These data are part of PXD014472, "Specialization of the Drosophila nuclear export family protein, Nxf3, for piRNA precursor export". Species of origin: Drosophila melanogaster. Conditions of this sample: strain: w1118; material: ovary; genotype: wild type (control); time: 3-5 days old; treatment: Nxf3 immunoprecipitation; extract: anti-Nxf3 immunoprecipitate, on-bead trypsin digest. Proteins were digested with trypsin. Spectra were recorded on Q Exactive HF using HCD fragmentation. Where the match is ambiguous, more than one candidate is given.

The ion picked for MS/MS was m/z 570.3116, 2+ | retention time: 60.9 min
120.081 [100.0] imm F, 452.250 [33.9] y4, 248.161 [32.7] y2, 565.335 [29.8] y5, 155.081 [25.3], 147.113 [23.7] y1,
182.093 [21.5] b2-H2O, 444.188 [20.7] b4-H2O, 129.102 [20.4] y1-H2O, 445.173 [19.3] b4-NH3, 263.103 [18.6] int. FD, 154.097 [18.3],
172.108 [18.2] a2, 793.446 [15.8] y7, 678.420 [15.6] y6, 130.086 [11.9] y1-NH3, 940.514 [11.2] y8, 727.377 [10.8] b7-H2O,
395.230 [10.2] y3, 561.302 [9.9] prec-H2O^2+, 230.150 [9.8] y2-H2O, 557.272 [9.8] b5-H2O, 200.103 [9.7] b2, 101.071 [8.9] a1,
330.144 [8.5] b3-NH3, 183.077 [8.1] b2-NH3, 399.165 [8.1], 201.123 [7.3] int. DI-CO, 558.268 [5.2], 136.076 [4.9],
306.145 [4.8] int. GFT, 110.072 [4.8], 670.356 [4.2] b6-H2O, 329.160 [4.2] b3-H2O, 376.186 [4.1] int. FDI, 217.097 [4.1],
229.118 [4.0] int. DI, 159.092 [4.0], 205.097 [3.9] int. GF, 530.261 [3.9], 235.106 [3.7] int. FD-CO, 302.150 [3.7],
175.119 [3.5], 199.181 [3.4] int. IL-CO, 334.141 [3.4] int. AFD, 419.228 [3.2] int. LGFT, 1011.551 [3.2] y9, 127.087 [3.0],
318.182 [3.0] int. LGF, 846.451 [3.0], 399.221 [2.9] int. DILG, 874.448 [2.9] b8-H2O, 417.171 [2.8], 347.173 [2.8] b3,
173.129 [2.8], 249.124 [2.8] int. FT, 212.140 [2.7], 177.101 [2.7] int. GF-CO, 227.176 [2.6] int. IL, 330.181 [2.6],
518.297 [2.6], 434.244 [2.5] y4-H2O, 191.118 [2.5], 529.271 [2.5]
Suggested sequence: QAFDILGFTK
Reliability: very high, 99%
Mass error: +5.6 ppm
Explained intensity: 83%
Bond coverage: 9 of 9
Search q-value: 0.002
Specificity: one end was not made by the enzyme